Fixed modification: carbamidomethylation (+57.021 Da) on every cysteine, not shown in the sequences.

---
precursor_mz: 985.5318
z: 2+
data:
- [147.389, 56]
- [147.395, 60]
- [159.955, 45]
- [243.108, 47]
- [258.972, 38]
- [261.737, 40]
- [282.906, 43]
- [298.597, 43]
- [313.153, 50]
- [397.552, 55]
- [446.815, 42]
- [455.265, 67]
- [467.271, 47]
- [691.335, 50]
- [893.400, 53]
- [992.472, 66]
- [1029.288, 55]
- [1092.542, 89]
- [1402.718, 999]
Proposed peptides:
1) IVQNLPTIVVSDVDTNSR (0.90)
PTMs: none
Calculated mass: 1969.0480 Da
Precursor error: +0.5 ppm
Backbone bonds with an ion: 5 of 17
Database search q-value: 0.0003
Source protein: Testis-expressed protein 10 (LOC113498245, A0A7E5W066)
Position in protein: 577-594
Assignments: 1402.718 -> y13; 455.265 -> b4; 992.472 -> y9; 893.400 -> y8; 691.335 -> y6; 243.108 -> int(QN)

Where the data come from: Organisms in this study: Spodoptera frugiperda and Trichoplusia ni. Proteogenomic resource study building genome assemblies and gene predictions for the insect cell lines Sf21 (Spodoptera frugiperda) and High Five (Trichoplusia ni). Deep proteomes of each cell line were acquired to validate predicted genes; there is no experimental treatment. Sample conditions: strain: High Five; material: cells; extract: tryptic peptides, high pH reversed-phase prefractionated; method: MaxQuant Andromeda peak list, HCD FTMS. Cleaved with trypsin. These are deconvoluted peaks, so an ion of higher charge, the precursor included, can appear at its 1+ m/z.